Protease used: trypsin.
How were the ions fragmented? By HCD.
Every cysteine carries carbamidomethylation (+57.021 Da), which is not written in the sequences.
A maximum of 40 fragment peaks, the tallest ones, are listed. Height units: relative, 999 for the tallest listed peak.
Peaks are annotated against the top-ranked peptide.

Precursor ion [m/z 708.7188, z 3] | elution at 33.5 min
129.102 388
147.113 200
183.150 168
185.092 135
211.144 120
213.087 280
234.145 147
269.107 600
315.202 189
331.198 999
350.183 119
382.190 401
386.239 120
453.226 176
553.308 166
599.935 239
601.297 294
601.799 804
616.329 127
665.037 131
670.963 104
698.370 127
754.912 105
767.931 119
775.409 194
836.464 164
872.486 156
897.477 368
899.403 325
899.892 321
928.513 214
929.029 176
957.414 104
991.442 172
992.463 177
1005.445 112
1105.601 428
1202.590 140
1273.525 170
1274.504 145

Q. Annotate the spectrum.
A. {"y1-H2O": 129.102, "y1": 147.113, "PS internal": 185.092, "DP internal": 213.087, "y2": 234.145, "b2": 269.107, "y3": 331.198, "b3": 382.190, "b4": 453.226, "y11 2+": 553.308, "y6": 616.329, "y19 3+": 665.037, "b13 2+": 698.370, "b14 2+": 754.912, "y15 2+": 767.931, "y16 2+": 836.464, "b17 2+": 897.477, "y11": 1105.601}

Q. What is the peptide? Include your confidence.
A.
1. MHLAHSTLKPAAHLIGDPSK (99%)